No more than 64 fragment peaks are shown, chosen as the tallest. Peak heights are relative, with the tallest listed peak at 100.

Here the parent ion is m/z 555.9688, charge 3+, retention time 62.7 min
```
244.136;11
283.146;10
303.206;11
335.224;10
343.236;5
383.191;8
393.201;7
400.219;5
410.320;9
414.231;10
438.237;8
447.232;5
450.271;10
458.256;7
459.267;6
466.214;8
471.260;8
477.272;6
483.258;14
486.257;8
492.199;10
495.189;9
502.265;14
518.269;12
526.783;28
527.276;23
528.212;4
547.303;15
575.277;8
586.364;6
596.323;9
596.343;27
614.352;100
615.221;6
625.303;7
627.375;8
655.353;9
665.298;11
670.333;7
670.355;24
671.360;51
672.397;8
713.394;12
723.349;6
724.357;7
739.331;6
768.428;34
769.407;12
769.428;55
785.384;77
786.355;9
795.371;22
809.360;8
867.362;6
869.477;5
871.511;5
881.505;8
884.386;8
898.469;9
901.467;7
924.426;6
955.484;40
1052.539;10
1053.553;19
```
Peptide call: KDGVTLPGIDGYFGVK
Match probability: 99%
Monoisotopic mass: 1664.8774 Da
Error: +4.3 ppm
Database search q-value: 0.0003
Protein: ATP synthase F1 complex delta/epsilon subunit N-terminal domain-containing protein (CHLRE_11g467707v5, A8J9X1)
Position in protein: 88-103
Organism: Chlamydomonas reinhardtii
Peaks accounted for: 614.352 -> b6 | 785.384 -> y7 | 955.484 -> y9 | 768.428 -> b8 | 526.783 -> y10++ | 596.343 -> b6-H2O | 670.355 -> y6 | 527.276 -> b11++ | 1053.553 -> b11 | 483.258 -> b5-H2O | 518.269 -> b11-H2O++ | 769.407 -> y15++ | 303.206 -> y3 | 1052.539 -> y10 | 450.271 -> y4 | 898.469 -> y8 | 383.191 -> b4-NH3 | 881.505 -> b9 | 393.201 -> y7++ | 400.219 -> b4

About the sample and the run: For digestion, trypsin was used. The mass spectrometer used for acquisition was Q Exactive.